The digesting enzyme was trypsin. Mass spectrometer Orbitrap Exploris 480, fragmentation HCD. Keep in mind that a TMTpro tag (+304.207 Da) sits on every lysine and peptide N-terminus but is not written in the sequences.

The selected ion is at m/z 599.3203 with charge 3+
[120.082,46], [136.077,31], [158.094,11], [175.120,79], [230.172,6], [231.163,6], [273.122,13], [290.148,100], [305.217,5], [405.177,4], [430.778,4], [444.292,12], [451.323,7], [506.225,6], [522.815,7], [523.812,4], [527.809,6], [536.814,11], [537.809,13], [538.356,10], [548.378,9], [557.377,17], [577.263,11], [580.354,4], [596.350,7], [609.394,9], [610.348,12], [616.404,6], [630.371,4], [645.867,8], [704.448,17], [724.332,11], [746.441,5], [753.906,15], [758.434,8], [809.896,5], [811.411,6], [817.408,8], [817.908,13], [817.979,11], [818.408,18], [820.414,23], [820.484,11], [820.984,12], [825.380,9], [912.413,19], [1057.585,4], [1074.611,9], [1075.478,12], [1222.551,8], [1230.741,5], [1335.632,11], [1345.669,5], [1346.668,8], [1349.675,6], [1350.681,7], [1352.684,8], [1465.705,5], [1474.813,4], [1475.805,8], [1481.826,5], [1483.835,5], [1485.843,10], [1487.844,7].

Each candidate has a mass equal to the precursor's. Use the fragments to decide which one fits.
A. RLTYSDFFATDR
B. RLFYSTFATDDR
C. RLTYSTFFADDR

Final answer: B, RLFYSTFATDDR.

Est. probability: 0.99
Ions assigned: {"120.082": "imm(F)", "136.077": "imm(Y)", "158.094": "y1-17", "175.120": "y1", "231.163": "b1^2+", "273.122": "y2-17", "290.148": "y2", "305.217": "tag ion", "405.177": "y3", "506.225": "y4", "527.809": "b6-18^2+", "536.814": "b6^2+", "557.377": "b2-17", "577.263": "y5", "610.348": "b7^2+", "645.867": "b8^2+", "704.448": "b3-17", "724.332": "y6", "753.906": "b10^2+", "825.380": "y7", "912.413": "y8", "1075.478": "y9", "1222.551": "y10", "1335.632": "y11"}